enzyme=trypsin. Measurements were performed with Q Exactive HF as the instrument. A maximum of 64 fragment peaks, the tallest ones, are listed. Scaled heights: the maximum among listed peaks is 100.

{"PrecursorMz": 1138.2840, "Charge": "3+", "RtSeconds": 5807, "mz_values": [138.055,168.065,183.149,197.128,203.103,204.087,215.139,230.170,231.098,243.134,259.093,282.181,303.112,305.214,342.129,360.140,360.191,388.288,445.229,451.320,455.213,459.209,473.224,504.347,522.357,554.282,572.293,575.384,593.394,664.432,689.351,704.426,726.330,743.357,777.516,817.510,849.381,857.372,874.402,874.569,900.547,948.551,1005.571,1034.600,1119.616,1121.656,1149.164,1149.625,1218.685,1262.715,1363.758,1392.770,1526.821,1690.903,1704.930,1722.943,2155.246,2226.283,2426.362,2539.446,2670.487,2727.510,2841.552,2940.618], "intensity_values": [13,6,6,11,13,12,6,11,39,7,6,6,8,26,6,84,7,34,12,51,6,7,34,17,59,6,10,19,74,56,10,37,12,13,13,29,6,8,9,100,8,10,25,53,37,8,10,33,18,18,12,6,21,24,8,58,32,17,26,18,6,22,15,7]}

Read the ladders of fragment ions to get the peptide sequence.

Given a precursor m/z of 1138.2840 and a charge of 3+, the neutral mass equals 3411.830 Da.

Take water plus a proton (19.018) as the start and read the y series from the C-terminus:
y1 451.320: +432.302 = K(+304.21)
y2 522.357: +71.037 = A
y3 593.394: +71.037 = A
y4 664.432: +71.038 = A
y5 777.516: +113.084 = L/I
y6 874.569: +97.053 = P
y7 1034.600: +160.031 = C(+57.02)
y8 1149.625: +115.025 = D
y9 1262.715: +113.090 = L/I
y10 1363.758: +101.043 = T
y11 1526.821: +163.063 = Y
y13 1722.943: +196.122 = possibly P + V
y14 2155.246: +432.303 = K(+304.21)
y15 2226.283: +71.037 = A
y17 2426.362: +200.079 = possibly A + E
y18 2539.446: +113.084 = L/I
y19 2670.487: +131.041 = M
y20 2727.510: +57.023 = G
y21 2841.552: +114.042 = N
y22 2940.618: +99.066 = V
MH+ - last y ion: 472.22 = an unassigned stretch

Reading the b ions from the N-terminus, with a proton (1.007) as the start:
b2 231.098: +230.091 = possibly E + T, or M + V
b3 360.140: +129.042 = E
b4 473.224: +113.084 = L/I
b5 572.293: +99.069 = V
b7 743.357: +171.064 = possibly G + N
b8 874.402: +131.045 = M
b(n) 1690.903: +816.501 = an unassigned stretch

These singly charged ions give only part of the sequence: <230.091>ELVNGML<200.079>AK(tmtpro)<196.122>YTLDC(cam)PLAAAK(tmtpro). Each L may be isoleucine.

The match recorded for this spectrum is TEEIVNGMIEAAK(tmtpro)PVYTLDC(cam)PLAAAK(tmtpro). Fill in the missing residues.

230.091 Da is TE, whose residues add up to 230.090.
200.079 Da is EA, whose residues add up to 200.080.
196.122 Da is PV, whose residues add up to 196.121.
The whole peptide comes to 3411.828 Da, against 3411.830 measured.

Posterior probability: 99%
What each peak is:
internal PV 197.13
a2 203.10
internal TL 215.14
b2 231.10
internal EI 243.13
internal EE 259.09
internal PLA 282.18
internal NGM 303.11
whole tag 305.21
b3-H2O 342.13
b3 360.14
internal PVY 360.19
a4 445.23
y1 451.32
b4-H2O 455.21
b4 473.22
y2-H2O 504.35
y2 522.36
b5-H2O 554.28
b5 572.29
y3-H2O 575.38
y3 593.39
y4 664.43
internal PVYTLD 689.35
internal EAAK(tmtpro) 704.43
b7-NH3 726.33
b7 743.36
y5 777.52
b8-NH3 857.37
b8 874.40
y6 874.57
y7 1034.60
y16++ 1149.16
y8 1149.63
y9 1262.72
y10 1363.76
y11 1526.82
b13 1690.90
y13-H2O 1704.93
y13 1722.94
y14 2155.25
y15 2226.28
y17 2426.36
y18 2539.45
y19 2670.49
y20 2727.51
y21 2841.55
y22 2940.62